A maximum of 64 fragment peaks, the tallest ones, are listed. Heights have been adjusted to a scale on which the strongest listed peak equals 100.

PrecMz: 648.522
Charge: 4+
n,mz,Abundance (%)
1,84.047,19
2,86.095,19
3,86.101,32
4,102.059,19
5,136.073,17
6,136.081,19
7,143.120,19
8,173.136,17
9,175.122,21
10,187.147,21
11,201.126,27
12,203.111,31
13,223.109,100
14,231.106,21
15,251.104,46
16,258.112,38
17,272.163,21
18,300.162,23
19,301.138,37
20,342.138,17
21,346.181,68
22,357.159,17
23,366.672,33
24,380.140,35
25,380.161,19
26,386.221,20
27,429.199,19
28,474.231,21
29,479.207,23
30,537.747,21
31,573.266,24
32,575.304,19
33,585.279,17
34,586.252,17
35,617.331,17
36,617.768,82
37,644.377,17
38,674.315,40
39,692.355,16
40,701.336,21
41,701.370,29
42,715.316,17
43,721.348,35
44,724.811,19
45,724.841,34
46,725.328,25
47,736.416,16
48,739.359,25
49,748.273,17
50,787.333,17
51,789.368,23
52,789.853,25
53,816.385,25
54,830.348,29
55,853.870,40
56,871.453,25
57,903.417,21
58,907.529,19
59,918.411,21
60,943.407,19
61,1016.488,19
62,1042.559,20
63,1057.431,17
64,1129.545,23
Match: SYEVMGSMEETLC[Carbamidomethyl]NIDDRDGNR
Assignment confidence: 0.99
Next best: -
Modifications: carbamidomethylation on C13
Molecular formula: C102H163N31O42S3
Organism: Homo sapiens
Marked peaks: 175.122 is y_1; 346.181 is y_3; 231.106 is y_4++; 366.672 is y_6++; 537.747 is y_9++; 617.768 is y_10++; 674.315 is y_11++; 724.841 is y_12++; 853.870 is y_14++; 251.104 is b_2; 380.140 is b_3; 479.207 is b_4; 715.316 is y_6-NH3; 830.348 is y_7-NH3; 943.407 is y_8-NH3; 1057.431 is b_18-NH3++; 223.109 is a_2; 86.095 is imm. L/I; 136.073 is imm. Y

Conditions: The sample analysed here came from Homo sapiens. Sample conditions: material: induced pluripotent stem cells; strain: 32R1-P32. Protease: trypsin. Analysis was carried out on TripleTOF 5600.